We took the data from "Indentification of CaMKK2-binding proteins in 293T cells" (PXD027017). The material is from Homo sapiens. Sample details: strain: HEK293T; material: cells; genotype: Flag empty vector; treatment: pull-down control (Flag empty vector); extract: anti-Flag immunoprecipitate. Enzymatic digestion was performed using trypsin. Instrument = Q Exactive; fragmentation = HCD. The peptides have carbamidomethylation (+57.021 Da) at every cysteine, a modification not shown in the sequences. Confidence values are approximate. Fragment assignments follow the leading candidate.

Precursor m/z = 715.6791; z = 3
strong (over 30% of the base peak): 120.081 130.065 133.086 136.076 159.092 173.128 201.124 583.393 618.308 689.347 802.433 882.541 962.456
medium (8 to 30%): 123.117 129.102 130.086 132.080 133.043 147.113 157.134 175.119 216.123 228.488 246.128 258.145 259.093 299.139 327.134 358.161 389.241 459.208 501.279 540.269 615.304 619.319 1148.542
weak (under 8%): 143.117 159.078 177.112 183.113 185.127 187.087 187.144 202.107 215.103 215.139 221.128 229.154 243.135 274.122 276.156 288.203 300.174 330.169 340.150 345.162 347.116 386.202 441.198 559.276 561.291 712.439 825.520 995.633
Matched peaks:
* 147.113 = y1 +K
* 276.156 = y2 +E
* 389.241 = y3 +L
* 561.291 = y5 +GD
* 618.308 = y6 +G
* 689.347 = y7 +A
* 802.433 = y8 +L
* 962.456 = y9 +C
* 1148.542 = y10 +W
* 201.124 = b2 +SI
* 330.169 = b3 +E
* 459.208 = b4 +E
* 129.102 = y1-H2O
* 130.086 = y1-NH3
* 258.145 = y2-H2O
* 183.113 = b2-H2O
* 441.198 = b4-H2O
* 540.269 = b5-H2O
* 173.128 = a2
* 157.134 = internal LA-CO
* 185.127 = internal LA
* 215.139 = internal IE-CO
* 243.135 = internal IE
* 246.128 = internal CL-CO
* 259.093 = internal EE
* 274.122 = internal CL
* 299.139 = internal YY-CO
* 327.134 = internal YY
* 340.150 = internal EEV-H2O
* 345.162 = internal CLA
* 347.116 = internal WC
* 358.161 = internal EEV
* 133.043 = Imm-C(cam)
* 136.076 = Imm-Y
* 159.092 = Imm-W
What it could be:
- SIEEVYYLWCLAGGDLEK	almost certain
Bond coverage: 12 of 17
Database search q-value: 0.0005
Species: Homo sapiens
Order taken from the database: S1-I2, V5-L8, G14-D15
Looks chimeric with: VDVTFGSLTSAALGLEPVVLR [z=3] - y1 175.119, b2 215.103, y2 288.203, y5 583.393, y6 712.439, y7 825.520, y8 882.541, y9 995.633